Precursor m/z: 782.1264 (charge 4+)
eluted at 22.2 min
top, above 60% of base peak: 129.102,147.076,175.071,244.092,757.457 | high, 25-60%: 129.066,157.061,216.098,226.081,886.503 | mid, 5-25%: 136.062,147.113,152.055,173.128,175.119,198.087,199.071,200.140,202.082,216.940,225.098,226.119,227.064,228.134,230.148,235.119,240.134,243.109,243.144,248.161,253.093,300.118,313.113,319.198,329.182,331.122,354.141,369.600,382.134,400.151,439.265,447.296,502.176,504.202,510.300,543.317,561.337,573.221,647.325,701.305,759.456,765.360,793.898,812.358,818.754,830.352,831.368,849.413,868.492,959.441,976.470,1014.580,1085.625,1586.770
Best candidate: SSSSSQNSSGSSKTVQPSDSDAKEPVNKATK
Probability: 0.90
Not ruled out: n/a
Theoretical neutral mass: 3124.4756 Da; Intensity explained: 68%; Order taken from the database: S3-Q16, P17-D21, P25-V26
Peaks accounted for:
129.102,y1-18
147.076,a2
147.113,y1
157.061,b2-18
175.071,b2
198.087,internal SQ-18
200.140,internal AK
202.082,internal NS
216.098,internal SQ
226.119,internal QP
228.134,internal VQ
230.148,y2-18
243.109,internal QN
243.144,internal NK
244.092,b3-18
248.161,y2
300.118,internal PSD
319.198,y3
329.182,internal TVQ
331.122,b4-18
439.265,internal PVNK
447.296,y4
502.176,internal PSDSD
510.300,internal PVNKA
543.317,y10(2+)
561.337,y5
757.457,y7
793.898,y15(2+)
849.413,y16-17(2+)
868.492,y8-18
886.503,y8
1014.580,y9
1085.625,y10

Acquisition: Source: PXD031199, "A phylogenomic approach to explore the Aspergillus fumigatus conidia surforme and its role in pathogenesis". The sample: material: conidial surface peptides (trypsin shaving); medium: potato dextrose agar. enzyme=trypsin. Instrument = Q Exactive HF.